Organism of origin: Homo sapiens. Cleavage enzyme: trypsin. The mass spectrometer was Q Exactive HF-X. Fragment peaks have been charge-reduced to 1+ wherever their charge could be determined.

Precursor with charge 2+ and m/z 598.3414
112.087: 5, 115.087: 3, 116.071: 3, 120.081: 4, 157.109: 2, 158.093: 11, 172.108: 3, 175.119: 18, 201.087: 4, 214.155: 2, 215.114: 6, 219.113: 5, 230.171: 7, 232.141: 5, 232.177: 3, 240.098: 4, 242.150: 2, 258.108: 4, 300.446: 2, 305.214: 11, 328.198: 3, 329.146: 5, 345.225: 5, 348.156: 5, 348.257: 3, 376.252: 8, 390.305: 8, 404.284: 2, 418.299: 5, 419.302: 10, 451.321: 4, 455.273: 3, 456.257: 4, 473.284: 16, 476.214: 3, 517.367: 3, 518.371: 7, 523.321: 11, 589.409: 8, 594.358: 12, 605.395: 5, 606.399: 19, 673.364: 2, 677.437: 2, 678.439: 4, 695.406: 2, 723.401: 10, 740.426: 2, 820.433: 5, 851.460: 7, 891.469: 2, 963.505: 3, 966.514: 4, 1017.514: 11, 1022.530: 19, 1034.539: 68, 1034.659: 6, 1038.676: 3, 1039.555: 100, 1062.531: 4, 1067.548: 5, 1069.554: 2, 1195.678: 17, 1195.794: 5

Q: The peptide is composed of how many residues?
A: 8 residues long.

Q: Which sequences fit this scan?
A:
* [+304.2071]-AFAEQLGR	0.99

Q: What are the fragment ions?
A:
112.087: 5 immonium R-NH3, 115.087: 3 ?, 116.071: 3 ?, 120.081: 4 immonium F, 157.109: 2 y1-H2O, 158.093: 11 y1-NH3, 172.108: 3 ?, 175.119: 18 y1, 201.087: 4 ?, 214.155: 2 ?, 215.114: 6 y2-NH3, 219.113: 5 ?, 230.171: 7 ?, 232.141: 5 y2, 232.177: 3 ?, 240.098: 4 ?, 242.150: 2 ?, 258.108: 4 ?, 300.446: 2 ?, 305.214: 11 intact tag, 328.198: 3 y3-NH3, 329.146: 5 AEQ internal, 345.225: 5 y3, 348.156: 5 FAE internal, 348.257: 3 a1, 376.252: 8 b1, 390.305: 8 ?, 404.284: 2 ?, 418.299: 5 ?, 419.302: 10 ?, 451.321: 4 ?, 455.273: 3 y4-H2O, 456.257: 4 y4-NH3, 473.284: 16 y4, 476.214: 3 FAEQ internal, 517.367: 3 ?, 518.371: 7 ?, 523.321: 11 b2, 589.409: 8 ?, 594.358: 12 b3, 605.395: 5 ?, 606.399: 19 ?, 673.364: 2 y6, 677.437: 2 ?, 678.439: 4 ?, 695.406: 2 a4, 723.401: 10 b4, 740.426: 2 ?, 820.433: 5 y7, 851.460: 7 b5, 891.469: 2 ?, 963.505: 3 ?, 966.514: 4 ?, 1017.514: 11 ?, 1022.530: 19 ?, 1034.539: 68 ?, 1034.659: 6 ?, 1038.676: 3 ?, 1039.555: 100 ?, 1062.531: 4 ?, 1067.548: 5 ?, 1069.554: 2 ?, 1195.678: 17 precursor, 1195.794: 5 ?

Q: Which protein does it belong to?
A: Probable D-lactate dehydrogenase, mitochondrial (LDHD, Q86WU2), residues 446 to 453.

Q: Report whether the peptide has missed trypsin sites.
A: None were missed.

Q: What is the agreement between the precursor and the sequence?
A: A theoretical m/z of 598.3414 puts the error at +0.1 ppm.

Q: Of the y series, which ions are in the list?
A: y1, y2, y3, y4, y6 and y7.